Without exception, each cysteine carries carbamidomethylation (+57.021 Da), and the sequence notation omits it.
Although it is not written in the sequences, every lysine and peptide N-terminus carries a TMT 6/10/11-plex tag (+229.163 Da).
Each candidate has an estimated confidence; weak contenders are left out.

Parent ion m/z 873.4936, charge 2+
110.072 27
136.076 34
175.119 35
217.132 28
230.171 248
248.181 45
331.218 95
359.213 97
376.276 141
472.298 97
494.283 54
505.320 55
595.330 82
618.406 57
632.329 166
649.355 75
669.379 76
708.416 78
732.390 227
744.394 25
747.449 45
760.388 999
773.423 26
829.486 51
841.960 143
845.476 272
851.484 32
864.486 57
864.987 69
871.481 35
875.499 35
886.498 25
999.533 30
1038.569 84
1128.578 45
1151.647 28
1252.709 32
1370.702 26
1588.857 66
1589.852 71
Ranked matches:
1) TYTIYQELEK: 0.99
PTMs: only the fixed ones
Molecular formula: C75[13C]8H130N14[15N]2O24
Calculated mass: 1744.9653 Da
Precursor error: +4.2 ppm
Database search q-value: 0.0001
Source protein: Tyrosine--tRNA ligase, cytoplasmic (Yars1, Q4KM49)
Precursor neutral mass: 1744.973 Da
Labelled peaks: 136.076 -> imm(Y), 230.171 -> whole tag, 331.218 -> b1, 376.276 -> y1, 494.283 -> b2, 505.320 -> y2, 595.330 -> b3, 618.406 -> y3, 708.416 -> b4, 747.449 -> y4, 864.486 -> precursor-18^2, 864.987 -> precursor-17^2, 871.481 -> b5, 875.499 -> y5, 999.533 -> b6, 1038.569 -> y6, 1128.578 -> b7, 1151.647 -> y7, 1252.709 -> y8, 1370.702 -> b9

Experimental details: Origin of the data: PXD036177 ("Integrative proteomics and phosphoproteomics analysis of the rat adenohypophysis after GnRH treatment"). organism=Rattus norvegicus. Conditions of this sample: material: adenohypophysis; multiplexed conditions: negative control and GnRH (gonadorelin) treated. Protease for the digest: trypsin. MS2 spectra: HCD, acquired on Q Exactive HF.